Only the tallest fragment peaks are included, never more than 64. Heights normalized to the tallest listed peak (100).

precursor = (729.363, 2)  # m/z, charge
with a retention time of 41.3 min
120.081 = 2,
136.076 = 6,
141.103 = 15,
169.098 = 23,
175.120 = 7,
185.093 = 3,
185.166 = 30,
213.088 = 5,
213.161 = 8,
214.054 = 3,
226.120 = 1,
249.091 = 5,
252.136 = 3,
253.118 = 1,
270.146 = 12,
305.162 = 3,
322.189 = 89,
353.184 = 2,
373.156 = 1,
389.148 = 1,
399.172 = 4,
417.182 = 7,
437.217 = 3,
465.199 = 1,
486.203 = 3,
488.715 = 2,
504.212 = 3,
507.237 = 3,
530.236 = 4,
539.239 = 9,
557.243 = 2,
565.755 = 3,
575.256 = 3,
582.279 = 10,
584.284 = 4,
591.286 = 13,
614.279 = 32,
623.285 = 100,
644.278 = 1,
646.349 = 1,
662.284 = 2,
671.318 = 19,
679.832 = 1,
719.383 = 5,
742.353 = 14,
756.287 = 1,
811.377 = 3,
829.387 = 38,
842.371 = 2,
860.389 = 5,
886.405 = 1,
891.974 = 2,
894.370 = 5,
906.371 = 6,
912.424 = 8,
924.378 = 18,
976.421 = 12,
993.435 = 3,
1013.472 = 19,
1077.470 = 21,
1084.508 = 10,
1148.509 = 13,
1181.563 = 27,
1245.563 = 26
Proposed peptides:
  VIPATM(+15.99)SASFDFR, probability 0.99
Modified residues: oxidation on M6
Matched intensity: 86%
Protein: Aminoacylase-1 (ACY1, Q03154)
Residues: 264-276
Organism: Homo sapiens
Precursor neutral mass: 1456.711 Da
Ions assigned:
623.285 → y11++
322.189 → y2
829.387 → y7
614.279 → y11-H2O++
185.166 → a2
1181.563 → y11-CH4SO
1245.563 → y11
169.098 → internal PA
1077.470 → y9
1013.472 → y9-CH4SO
671.318 → y5
141.103 → internal PA-CO
742.353 → y6
591.286 → y11-CH4SO++
1148.509 → y10
270.146 → internal PAT
976.421 → y8
1084.508 → y10-CH4SO
539.239 → y9++
912.424 → y8-CH4SO
213.161 → b2
175.120 → y1
417.182 → internal PATM(+15.99)
249.091 → internal TM(+15.99)
530.236 → y9-H2O++
584.284 → y4
507.237 → y9-CH4SO++
437.217 → y3
575.256 → internal PATM(+15.99)SA
252.136 → internal PAT-H2O
504.212 → internal PATM(+15.99)S
565.755 → y10-H2O++
811.377 → y7-H2O
305.162 → y2-NH3
120.081 → imm. F
488.715 → y8++
679.832 → y12++

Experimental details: The sample was sourced from Homo sapiens. Ions fragmented via HCD.